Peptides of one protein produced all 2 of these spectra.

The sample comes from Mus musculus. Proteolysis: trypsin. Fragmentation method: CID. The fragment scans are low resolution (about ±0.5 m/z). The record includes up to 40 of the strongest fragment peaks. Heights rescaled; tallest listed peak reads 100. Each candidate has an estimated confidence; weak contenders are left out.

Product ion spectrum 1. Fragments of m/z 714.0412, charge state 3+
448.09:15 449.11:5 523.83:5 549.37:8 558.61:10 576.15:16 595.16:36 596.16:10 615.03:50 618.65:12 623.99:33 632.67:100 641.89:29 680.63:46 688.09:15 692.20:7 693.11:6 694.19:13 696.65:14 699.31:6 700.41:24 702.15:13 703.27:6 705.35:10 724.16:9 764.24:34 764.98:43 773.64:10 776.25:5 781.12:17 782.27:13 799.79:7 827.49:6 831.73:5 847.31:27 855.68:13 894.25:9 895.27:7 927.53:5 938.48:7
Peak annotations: 448.09 y3 +C[Carbamidomethyl]LR, 595.16 y4 +F, 694.19 y5 +V, 781.12 y6 +S, 894.25 y7 +L, 702.15 b5, 523.83 b8^2 +EQS, 623.99 b10^2 +SL, 680.63 b11^2 +L, 764.24 b13-H2O^2 or y6-NH3, 847.31 y15^2 or b14^2, 449.11 y3 isotope, 596.16 y4 isotope, 703.27 b5 isotope
Top candidate: [TMT6plex]-C[Carbamidomethyl]GAIAEQSSLLSVFC[Carbamidomethyl]LR (prob. 0.99)

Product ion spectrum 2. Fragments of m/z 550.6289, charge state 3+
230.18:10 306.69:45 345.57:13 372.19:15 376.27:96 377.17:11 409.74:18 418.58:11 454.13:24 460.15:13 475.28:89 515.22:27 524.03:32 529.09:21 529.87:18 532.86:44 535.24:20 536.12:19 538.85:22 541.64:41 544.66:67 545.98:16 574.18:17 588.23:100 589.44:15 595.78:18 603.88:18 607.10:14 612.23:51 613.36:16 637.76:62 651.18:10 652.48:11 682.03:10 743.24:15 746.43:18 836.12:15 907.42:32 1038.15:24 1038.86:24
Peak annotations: 376.27 y1 +K[TMT6plex], 475.28 y2 +V, 612.23 y3 +H, 306.69 y3^2, 743.24 y4 +M, 372.19 y4^2, 595.78 y8^2, 460.15 b2 +[TMT6plex]-DD, 607.10 b3 +F, 418.58 b5^2 +TQ, 907.42 b6 +A, 454.13 b6^2, 588.23 b8^2 +MH, 637.76 b9^2 +V, 409.74 b5-H2O^2, 544.66 prec-H2O^3, 377.17 y1 isotope, 613.36 y3 isotope
Top candidate: [TMT6plex]-DDFTQAMHVK[TMT6plex] (prob. 0.99)

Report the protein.
Leucine-rich PPR motif-containing protein, mitochondrial (Lrpprc, Q6PB66).

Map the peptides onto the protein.
DDFTQAMHVK (1080-1089), CGAIAEQSSLLSVFCLR (1275-1291).

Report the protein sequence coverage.
The coverage comes to 27 of 1392 residues, or 2%.